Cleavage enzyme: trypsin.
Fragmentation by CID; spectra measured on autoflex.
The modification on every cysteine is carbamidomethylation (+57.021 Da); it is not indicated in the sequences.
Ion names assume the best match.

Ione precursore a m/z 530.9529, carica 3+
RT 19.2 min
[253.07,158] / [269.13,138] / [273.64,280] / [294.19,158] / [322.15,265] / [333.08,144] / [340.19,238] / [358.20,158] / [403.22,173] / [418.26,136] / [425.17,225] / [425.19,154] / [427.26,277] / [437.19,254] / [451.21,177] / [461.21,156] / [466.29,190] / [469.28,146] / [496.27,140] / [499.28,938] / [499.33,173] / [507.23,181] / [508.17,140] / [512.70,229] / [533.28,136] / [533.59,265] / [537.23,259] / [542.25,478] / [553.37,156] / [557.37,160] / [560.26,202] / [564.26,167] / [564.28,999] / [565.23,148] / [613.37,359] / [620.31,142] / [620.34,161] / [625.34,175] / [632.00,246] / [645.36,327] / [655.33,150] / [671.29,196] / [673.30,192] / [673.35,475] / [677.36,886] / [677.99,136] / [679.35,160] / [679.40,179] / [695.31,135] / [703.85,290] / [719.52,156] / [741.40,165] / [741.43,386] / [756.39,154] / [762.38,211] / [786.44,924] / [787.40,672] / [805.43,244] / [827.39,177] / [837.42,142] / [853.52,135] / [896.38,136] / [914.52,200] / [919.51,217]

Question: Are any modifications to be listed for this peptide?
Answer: Yes, namely oxidation on M13.

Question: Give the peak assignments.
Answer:
322.15: y2
564.28: y4
677.36: y5
805.43: y6
403.22: y6^2
461.21: b5
560.26: b6
673.35: b7
786.44: b8
273.64: y4-H2O^2
613.37: y5-CH4SO
741.43: y6-CH4SO
787.40: y6-H2O
542.25: b6-H2O
645.36: a7

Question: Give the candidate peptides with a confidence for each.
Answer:
#1 SSTGQVLLQLLEM(ox)R - 95%